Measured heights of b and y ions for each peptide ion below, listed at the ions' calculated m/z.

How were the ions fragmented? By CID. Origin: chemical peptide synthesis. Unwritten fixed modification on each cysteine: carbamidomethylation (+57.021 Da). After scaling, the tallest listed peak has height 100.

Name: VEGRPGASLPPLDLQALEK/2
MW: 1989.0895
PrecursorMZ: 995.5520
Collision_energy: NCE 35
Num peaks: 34
389.239 5 y(3)
442.241 10 b(4)
460.277 10 y(4)
588.335 6 y(5)
596.315 1 b(6)
645.346 3 b(13)++
667.352 4 b(7)
701.419 58 y(6)
754.384 6 b(8)
765.917 9 b(15)++
774.935 2 y(15)++
801.436 31 b(16)++
816.446 7 y(7)
852.986 2 y(16)++
857.978 21 b(17)++
867.468 74 b(9)
881.497 100 y(17)++
922.499 21 b(18)++
929.530 2 y(8)
946.018 2 y(18)++
964.521 13 b(10)
1026.583 6 y(9)
1061.574 7 b(11)
1123.636 64 y(10)
1174.658 13 b(12)
1236.720 5 y(11)
1289.685 77 b(13)
1323.752 4 y(12)
1402.769 16 b(14)
1530.828 15 b(15)
1548.863 13 y(15)
1601.865 12 b(16)
1714.949 10 b(17)
1843.991 6 b(18)

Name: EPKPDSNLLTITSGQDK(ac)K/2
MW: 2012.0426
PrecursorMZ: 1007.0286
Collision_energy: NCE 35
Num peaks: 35
317.218 19 y(2)
510.272 4 y(9)++
548.288 3 b(10)++
567.277 4 b(5)
617.325 8 y(5)
654.309 4 b(6)
655.354 1 b(12)++
680.378 3 y(12)++
698.870 5 b(13)++
704.357 16 y(6)
723.894 2 y(13)++
727.380 4 b(14)++
768.352 5 b(7)
781.407 4 y(14)++
805.405 36 y(7)
829.933 9 y(15)++
848.923 3 b(16)++
881.436 3 b(8)
893.981 67 y(16)++
918.489 18 y(8)
933.976 15 b(17)++
942.507 100 y(17)++
994.520 4 b(9)
1019.537 29 y(9)
1132.621 19 y(10)
1208.652 6 b(11)
1245.705 9 y(11)
1309.700 6 b(12)
1359.748 3 y(12)
1396.732 6 b(13)
1446.780 34 y(13)
1561.807 2 y(14)
1658.859 20 y(15)
1696.839 11 b(16)
1866.944 4 b(17)

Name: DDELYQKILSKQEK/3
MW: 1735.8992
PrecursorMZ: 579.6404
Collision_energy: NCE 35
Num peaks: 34
202.611 1 y(3)++
231.061 14 b(2)
266.658 1 y(4)++
276.155 3 y(2)
310.174 5 y(5)++
360.104 15 b(3)
366.716 8 y(6)++
404.214 6 y(3)
423.258 6 y(7)++
446.706 6 b(7)++
473.188 16 b(4)
487.306 22 y(8)++
503.248 44 b(8)++
532.309 14 y(4)
551.335 22 y(9)++
559.790 24 b(9)++
603.306 5 b(10)++
619.341 48 y(5)
632.867 100 y(10)++
636.251 8 b(5)
667.354 9 b(11)++
689.409 81 y(11)++
731.383 16 b(12)++
732.425 38 y(6)
753.930 90 y(12)++
764.310 8 b(6)
795.904 12 b(13)++
811.443 18 y(13)++
845.509 10 y(7)
892.405 13 b(7)
973.604 6 y(8)
1005.489 10 b(8)
1101.663 1 y(9)
1118.573 3 b(9)

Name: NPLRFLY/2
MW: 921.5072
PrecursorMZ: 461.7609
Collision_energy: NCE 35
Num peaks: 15
182.081 92 y(1)
212.103 10 b(2)
295.165 11 y(2)
314.682 5 b(5)++
325.187 10 b(3)
356.213 3 y(5)++
371.224 56 b(6)++
404.739 92 y(6)++
442.234 12 y(3)
481.288 16 b(4)
598.335 26 y(4)
628.357 14 b(5)
711.419 27 y(5)
741.441 100 b(6)
808.472 2 y(6)

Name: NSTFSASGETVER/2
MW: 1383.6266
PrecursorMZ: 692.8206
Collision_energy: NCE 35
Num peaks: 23
202.082 4 b(2)
303.130 4 b(3)
304.162 11 y(2)
389.190 1 y(7)++
403.230 8 y(3)
450.198 5 b(4)
504.278 36 y(4)
537.230 8 b(5)
541.759 3 y(10)++
592.283 23 y(11)++
608.267 11 b(6)
633.320 11 y(5)
635.799 6 y(12)++
752.321 2 b(8)
777.374 83 y(7)
848.411 44 y(8)
881.364 9 b(9)
935.443 100 y(9)
982.411 4 b(10)
1081.480 6 b(11)
1082.511 61 y(10)
1183.559 20 y(11)
1210.522 6 b(12)

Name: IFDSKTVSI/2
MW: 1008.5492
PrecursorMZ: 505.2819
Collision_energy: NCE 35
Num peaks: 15
219.134 8 y(2)
261.160 27 b(2)
376.187 8 b(3)
419.250 1 y(4)
439.735 8 b(8)++
448.740 5 y(8)++
463.219 3 b(4)
547.345 3 y(5)
591.314 1 b(5)
634.377 12 y(6)
692.361 1 b(6)
749.404 100 y(7)
791.430 13 b(7)
878.462 7 b(8)
896.472 10 y(8)

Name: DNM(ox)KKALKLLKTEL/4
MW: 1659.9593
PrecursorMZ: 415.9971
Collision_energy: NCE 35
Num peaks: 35
132.102 12 y(1)
211.772 2 b(5)+++
230.077 5 b(2)
302.189 3 y(5)++
315.844 7 b(8)+++
317.155 2 b(5)++
343.562 8 y(9)+++
353.539 17 b(9)+++
358.731 38 y(6)++
362.192 3 y(3)
377.113 7 b(3)
386.260 10 y(10)+++
391.234 18 b(10)+++
409.215 3 b(7)++
422.779 2 y(7)++
428.959 3 y(11)+++
433.932 10 b(11)+++
467.615 8 b(12)+++
473.263 58 b(8)++
477.970 25 y(12)+++
479.321 8 y(8)++
490.287 33 y(4)
505.208 32 b(4)
510.629 100 b(13)+++
514.839 12 y(9)++
515.985 55 y(13)+++
529.805 7 b(9)++
578.887 2 y(10)++
586.347 13 b(10)++
603.371 22 y(5)
642.934 3 y(11)++
650.394 13 b(11)++
700.918 3 b(12)++
716.455 5 y(6)
817.424 2 b(7)

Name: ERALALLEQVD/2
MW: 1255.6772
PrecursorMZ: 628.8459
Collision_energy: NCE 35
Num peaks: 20
233.113 8 y(2)
286.151 2 b(2)
357.188 3 b(3)
361.172 7 y(3)
384.242 2 b(7)++
448.764 13 b(8)++
470.272 22 b(4)
490.214 14 y(4)
512.793 48 b(9)++
541.309 14 b(5)
562.327 100 b(10)++
603.298 19 y(5)
654.393 39 b(6)
716.383 11 y(6)
767.477 49 b(7)
787.420 7 y(7)
896.520 24 b(8)
900.504 1 y(8)
971.541 2 y(9)
1024.579 37 b(9)

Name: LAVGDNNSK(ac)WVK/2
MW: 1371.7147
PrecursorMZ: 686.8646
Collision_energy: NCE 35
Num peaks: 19
246.181 4 y(2)
284.197 4 b(3)
341.218 1 b(4)
432.261 15 y(3)
456.245 4 b(5)
545.270 4 y(9)++
570.288 1 b(6)
594.804 100 y(10)++
602.366 5 y(4)
630.323 9 y(11)++
771.363 1 b(8)
803.441 7 y(6)
917.484 12 y(7)
941.469 5 b(9)
1032.511 8 y(8)
1089.532 42 y(9)
1127.548 6 b(10)
1188.601 7 y(10)
1226.616 12 b(11)

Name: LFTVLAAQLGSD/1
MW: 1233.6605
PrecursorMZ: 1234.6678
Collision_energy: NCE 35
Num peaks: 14
519.241 2 y(5)
574.360 1 b(5)
590.278 6 y(6)
645.397 10 b(6)
661.315 10 y(7)
716.434 23 b(7)
774.399 9 y(8)
844.493 51 b(8)
873.468 4 y(9)
957.577 100 b(9)
974.515 6 y(10)
1014.598 42 b(10)
1101.630 56 b(11)
1121.584 4 y(11)

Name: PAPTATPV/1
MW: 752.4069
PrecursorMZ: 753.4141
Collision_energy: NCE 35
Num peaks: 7
316.187 2 y(3)
367.198 4 b(4)
438.235 12 b(5)
539.282 100 b(6)
585.324 49 y(6)
636.335 3 b(7)
656.361 1 y(7)

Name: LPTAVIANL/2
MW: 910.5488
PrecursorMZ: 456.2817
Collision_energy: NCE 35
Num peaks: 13
132.102 4 y(1)
211.144 3 b(2)
246.145 14 y(2)
312.192 2 b(3)
317.182 19 y(3)
383.229 4 b(4)
430.266 72 y(4)
482.297 100 b(5)
529.334 2 y(5)
595.381 41 b(6)
666.419 23 b(7)
780.461 39 b(8)
798.472 1 y(8)

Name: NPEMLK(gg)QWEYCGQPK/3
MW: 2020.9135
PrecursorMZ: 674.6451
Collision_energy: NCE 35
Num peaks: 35
212.103 7 b(2)
244.166 16 y(2)
295.142 2 y(5)++
341.146 10 b(3)
372.224 7 y(3)
376.673 10 y(6)++
414.208 2 b(6)++
429.246 27 y(4)
441.195 5 y(7)++
472.186 18 b(4)
478.237 4 b(7)++
534.234 31 y(8)++
571.277 9 b(8)++
585.270 66 b(5)
589.276 64 y(5)
598.264 29 y(9)++
635.798 20 b(9)++
717.330 7 b(10)++
719.333 35 y(10)++
752.340 100 y(6)
775.875 28 y(11)++
797.345 5 b(11)++
825.856 13 b(12)++
827.408 20 b(6)
841.395 70 y(12)++
881.382 54 y(7)
889.885 7 b(13)++
905.916 36 y(13)++
938.411 11 b(14)++
954.443 10 y(14)++
955.467 14 b(7)
1067.462 20 y(8)
1141.546 3 b(8)
1195.520 5 y(9)
1270.589 2 b(9)

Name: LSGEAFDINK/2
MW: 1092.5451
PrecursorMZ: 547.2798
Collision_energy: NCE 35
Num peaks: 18
201.123 19 b(2)
258.145 4 b(3)
261.156 9 y(2)
374.240 11 y(3)
387.187 17 b(4)
447.222 7 y(8)++
458.225 14 b(5)
489.267 23 y(4)
490.738 11 y(9)++
605.293 11 b(6)
636.335 49 y(5)
707.372 62 y(6)
720.320 10 b(7)
833.404 9 b(8)
836.415 9 y(7)
893.436 100 y(8)
947.447 6 b(9)
980.468 29 y(9)